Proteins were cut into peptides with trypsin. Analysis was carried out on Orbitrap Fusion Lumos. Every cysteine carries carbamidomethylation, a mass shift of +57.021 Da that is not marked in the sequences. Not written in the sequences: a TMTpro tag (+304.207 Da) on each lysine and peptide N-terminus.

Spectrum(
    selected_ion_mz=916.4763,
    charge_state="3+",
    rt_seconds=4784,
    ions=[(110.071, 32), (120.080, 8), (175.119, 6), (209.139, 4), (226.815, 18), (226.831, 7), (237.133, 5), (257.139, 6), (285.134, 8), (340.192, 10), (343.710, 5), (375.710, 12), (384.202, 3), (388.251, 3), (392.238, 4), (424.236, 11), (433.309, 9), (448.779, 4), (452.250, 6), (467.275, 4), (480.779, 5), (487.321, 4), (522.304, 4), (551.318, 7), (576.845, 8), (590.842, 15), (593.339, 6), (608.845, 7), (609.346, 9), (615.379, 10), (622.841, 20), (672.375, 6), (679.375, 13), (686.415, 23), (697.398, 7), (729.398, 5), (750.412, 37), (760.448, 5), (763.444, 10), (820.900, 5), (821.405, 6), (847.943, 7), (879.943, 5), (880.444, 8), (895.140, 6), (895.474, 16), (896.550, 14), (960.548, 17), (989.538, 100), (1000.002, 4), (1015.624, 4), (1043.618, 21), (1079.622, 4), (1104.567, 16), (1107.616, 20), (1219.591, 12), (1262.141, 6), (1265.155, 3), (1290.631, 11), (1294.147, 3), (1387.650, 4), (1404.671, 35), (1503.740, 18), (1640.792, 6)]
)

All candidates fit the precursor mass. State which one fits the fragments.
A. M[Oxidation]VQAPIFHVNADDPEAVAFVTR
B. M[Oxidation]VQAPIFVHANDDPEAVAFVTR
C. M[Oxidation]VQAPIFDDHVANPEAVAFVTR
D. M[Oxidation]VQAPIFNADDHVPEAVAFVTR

A, sequence M[Oxidation]VQAPIFHVNADDPEAVAFVTR.

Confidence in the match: high, 99%
Ion assignments:
imm(H) 110.071
imm(F) 120.080
y1 175.119
internal HV-CO 209.139
internal HV 237.133
internal FH-CO 257.139
internal FH 285.134
internal FHV 384.202
b1 452.250
b2-CH4SO 487.321
y4 522.304
b2 551.318
y5 593.339
b3-CH4SO 615.379
b8²⁺ 622.841
b9²⁺ 672.375
b3 679.375
b4-CH4SO 686.415
b10²⁺ 729.398
b4 750.412
y7 763.444
y15²⁺ 820.900
y15²⁺ isotope 821.405
b13²⁺ 879.943
b13²⁺ isotope 880.444
p-CH4SO³⁺ 895.140
p-CH4SO³⁺ isotope 895.474
b6-CH4SO 896.550
b6 960.548
y9 989.538
b7-CH4SO 1043.618
a7 1079.622
y10 1104.567
b7 1107.616
y11 1219.591
y12 1290.631
y13-NH3 1387.650
y13 1404.671
y14 1503.740
y15 1640.792